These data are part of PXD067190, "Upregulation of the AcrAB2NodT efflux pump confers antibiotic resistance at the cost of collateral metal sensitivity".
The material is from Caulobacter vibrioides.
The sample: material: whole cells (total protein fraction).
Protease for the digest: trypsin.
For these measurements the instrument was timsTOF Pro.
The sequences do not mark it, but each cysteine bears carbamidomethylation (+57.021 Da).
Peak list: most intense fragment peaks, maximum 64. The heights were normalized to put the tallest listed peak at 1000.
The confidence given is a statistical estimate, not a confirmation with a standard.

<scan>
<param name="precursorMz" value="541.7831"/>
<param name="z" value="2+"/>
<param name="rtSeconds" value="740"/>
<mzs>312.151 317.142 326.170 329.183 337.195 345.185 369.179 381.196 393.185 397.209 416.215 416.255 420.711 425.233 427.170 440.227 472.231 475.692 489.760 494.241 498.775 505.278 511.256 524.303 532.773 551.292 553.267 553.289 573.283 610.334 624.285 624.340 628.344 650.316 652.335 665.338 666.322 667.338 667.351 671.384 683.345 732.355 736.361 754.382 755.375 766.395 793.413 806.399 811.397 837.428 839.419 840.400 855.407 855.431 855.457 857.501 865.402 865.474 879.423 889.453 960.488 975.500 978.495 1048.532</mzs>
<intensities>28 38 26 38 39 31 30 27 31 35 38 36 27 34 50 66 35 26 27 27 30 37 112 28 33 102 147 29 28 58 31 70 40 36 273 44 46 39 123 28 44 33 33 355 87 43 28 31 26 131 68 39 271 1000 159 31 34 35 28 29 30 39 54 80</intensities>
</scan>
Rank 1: NITSGVAHVNA
Certainty: 99%
Other candidates: -
PTMs: none
Formula: C45H75N15O16
Backbone bonds with an ion: 6 of 10
Protein match: Small ribosomal subunit protein uS11 (rpsK, Q9A8T0)
Residues: 15-25
Protein's organism: Caulobacter vibrioides
Observed mass: 1081.552 Da
Peptide ends: one end was not made by the enzyme
Residues the ladder does not order: N1-I2, H8-A11
Peak identities: 312.151 b3-NH3+, 329.183 b3+, 369.179 y8-NH3++, 416.215 b4+, 440.227 y4+, 494.241 y5-NH3+, 511.256 y5+, 532.773 parent-H2O++, 610.334 y6+, 650.316 y7-NH3+, 667.351 y7+, 736.361 y8-H2O+, 754.382 y8+, 837.428 y9-H2O+, 855.431 y9+, 975.500 b10-H2O+